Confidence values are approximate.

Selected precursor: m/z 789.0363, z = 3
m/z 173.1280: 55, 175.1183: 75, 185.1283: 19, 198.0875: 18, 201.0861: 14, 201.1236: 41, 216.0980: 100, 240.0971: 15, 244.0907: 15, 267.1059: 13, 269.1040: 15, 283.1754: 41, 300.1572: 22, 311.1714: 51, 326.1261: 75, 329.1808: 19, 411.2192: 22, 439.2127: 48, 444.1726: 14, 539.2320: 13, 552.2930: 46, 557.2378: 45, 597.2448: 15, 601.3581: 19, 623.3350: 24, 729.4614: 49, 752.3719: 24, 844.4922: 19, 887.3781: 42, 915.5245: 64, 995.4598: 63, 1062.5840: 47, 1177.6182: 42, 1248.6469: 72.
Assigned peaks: y6 = 557.24 | y9 = 887.38 | b3 = 326.13 | b4 = 439.21 | b5 = 552.29 | b6 = 623.34 | b7 = 752.37 | b9 = 995.46 | y3-18 = 216.10 | a4 = 411.22 | internal DLA = 300.16 | internal AEQD = 444.17
Shortlist:
1) MGHIIAEQDLADAIAQMHEGAGS | good, 90%
Chemical formula: C98H157N29O35S2
Calculated mass: 2364.0838 Da
Mass error: +1.4 ppm
Intensity explained: 42%
Precursor neutral mass: 2364.087 Da
Order taken from the database: M1-H3, Q8-D9, L10-I14, A15-M17, H18-S23
Another precursor seems to contribute: GASIADFADKLEALR [z=2] - y1 = 175.12 | b4 = 329.18 | y6 = 729.46 | y7 = 844.49 | y8 = 915.52 | y10 = 1177.62

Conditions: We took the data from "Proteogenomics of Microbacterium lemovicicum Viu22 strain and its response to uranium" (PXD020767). The sample material stems from Microbacterium sp. LEw-1055. Sample details: strain: Viu22. Proteins were cut into peptides with trypsin. Data were collected on Q Exactive HF.